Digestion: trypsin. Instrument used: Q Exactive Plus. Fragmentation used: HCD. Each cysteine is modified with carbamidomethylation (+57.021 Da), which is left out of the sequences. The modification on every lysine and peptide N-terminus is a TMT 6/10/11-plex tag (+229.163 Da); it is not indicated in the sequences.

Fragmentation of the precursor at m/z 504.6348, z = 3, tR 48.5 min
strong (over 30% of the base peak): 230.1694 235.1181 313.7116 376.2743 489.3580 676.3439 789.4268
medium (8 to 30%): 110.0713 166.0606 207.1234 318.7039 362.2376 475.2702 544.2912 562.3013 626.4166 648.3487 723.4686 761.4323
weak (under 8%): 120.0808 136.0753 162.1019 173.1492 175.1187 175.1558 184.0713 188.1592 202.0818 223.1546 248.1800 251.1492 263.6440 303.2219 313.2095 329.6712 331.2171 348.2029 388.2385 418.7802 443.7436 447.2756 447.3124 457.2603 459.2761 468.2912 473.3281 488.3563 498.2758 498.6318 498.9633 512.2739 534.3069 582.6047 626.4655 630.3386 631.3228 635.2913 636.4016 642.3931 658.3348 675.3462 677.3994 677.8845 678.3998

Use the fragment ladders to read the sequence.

For precursor m/z 504.6348 and charge 3+: neutral mass 1510.883 Da.

The y series is read from the C-terminus and starts from water plus a proton (19.018):
y1 376.2743: +357.2565 = K(+229.16)
y2 489.3580: +113.0837 = L/I
y3 626.4166: +137.0586 = H
y4 723.4686: +97.0520 = P
Subtracting the last y ion from MH+: 788.42 = an unresolved gap

b ions, from the N-terminus, starting at a proton (1.007):
b1 331.2171: +330.2098 = T with the terminal +229.16
b2 388.2385: +57.0214 = G
b3 475.2702: +87.0317 = S
b4 562.3013: +87.0311 = S
b5 676.3439: +114.0426 = N
b6 789.4268: +113.0829 = L/I

The spectrum matches TGSSNLPHLK, whose calculated mass is 1510.887 Da. The mass differences alone cannot distinguish L from I.

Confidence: very high
Ion assignments: 676.3439 is b5; 489.3580 is y2; 376.2743 is y1; 235.1181 is int(PH); 313.7116 is y3^2; 230.1694 is intact tag; 789.4268 is b6; 723.4686 is y4; 110.0713 is Imm-H; 626.4166 is y3; 562.3013 is b4; 761.4323 is a6; 362.2376 is y4^2; 648.3487 is a5; 207.1234 is int(PH-CO); 475.2702 is b3; 544.2912 is b4-H2O; 658.3348 is b5-H2O; 251.1492 is int(HL); 331.2171 is b1; 534.3069 is a4; 388.2385 is b2; 223.1546 is int(HL-CO); 512.2739 is b8^2; 348.2029 is int(LPH); 457.2603 is b3-H2O; 447.2756 is a3; 303.2219 is a1; 498.9633 is prec-NH3^3; 202.0818 is int(SN); 184.0713 is int(SN-H2O); 498.6318 is prec-H2O^3; 418.7802 is y5^2